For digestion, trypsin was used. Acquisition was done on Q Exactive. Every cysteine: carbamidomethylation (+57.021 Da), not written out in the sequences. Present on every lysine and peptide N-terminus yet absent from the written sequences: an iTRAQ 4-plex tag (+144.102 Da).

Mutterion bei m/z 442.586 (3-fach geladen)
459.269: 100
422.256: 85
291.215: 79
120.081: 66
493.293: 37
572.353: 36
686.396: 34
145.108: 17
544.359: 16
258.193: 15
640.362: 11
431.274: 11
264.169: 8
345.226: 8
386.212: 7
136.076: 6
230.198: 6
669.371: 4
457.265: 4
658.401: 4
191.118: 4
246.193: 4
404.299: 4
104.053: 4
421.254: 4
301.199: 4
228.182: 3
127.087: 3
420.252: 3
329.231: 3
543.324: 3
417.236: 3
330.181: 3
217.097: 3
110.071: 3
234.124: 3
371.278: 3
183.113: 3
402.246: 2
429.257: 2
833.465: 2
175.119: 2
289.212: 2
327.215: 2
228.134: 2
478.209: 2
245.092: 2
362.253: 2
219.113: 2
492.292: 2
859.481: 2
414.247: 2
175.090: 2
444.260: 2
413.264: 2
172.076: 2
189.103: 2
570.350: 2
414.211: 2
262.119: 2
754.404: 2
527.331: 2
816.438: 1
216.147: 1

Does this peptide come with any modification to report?
No reportable modification.

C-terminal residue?
It is lysine (K).

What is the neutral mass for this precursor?
1324.736 Da, where the mass equals 3 times (m/z − 1.00728).

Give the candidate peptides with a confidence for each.
LSNLNFAMK
P(correct): 99%

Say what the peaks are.
| m/z | ion |
|---|---|
| 104.053 | imm M |
| 120.081 | imm F |
| 145.108 | intact tag |
| 191.118 | internal-FA-CO |
| 219.113 | internal-FA |
| 228.134 | internal-NL |
| 230.198 | a1 |
| 234.124 | internal-NF-CO |
| 258.193 | b1 |
| 262.119 | internal-NF |
| 291.215 | y1 |
| 327.215 | b2-H2O |
| 345.226 | b2 |
| 422.256 | y2 |
| 431.274 | a3 |
| 459.269 | b3 |
| 493.293 | y3 |
| 544.359 | a4 |
| 572.353 | b4 |
| 640.362 | y4 |
| 658.401 | a5 |
| 669.371 | b5-NH3 |
| 686.396 | b5 |
| 754.404 | y5 |
| 816.438 | b6-NH3 |
| 833.465 | b6 |

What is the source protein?
A-kinase anchor protein 3 (Akap3, O88987), residues 420 to 428.

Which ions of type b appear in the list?
b1, b2, b3, b4, b5 and b6.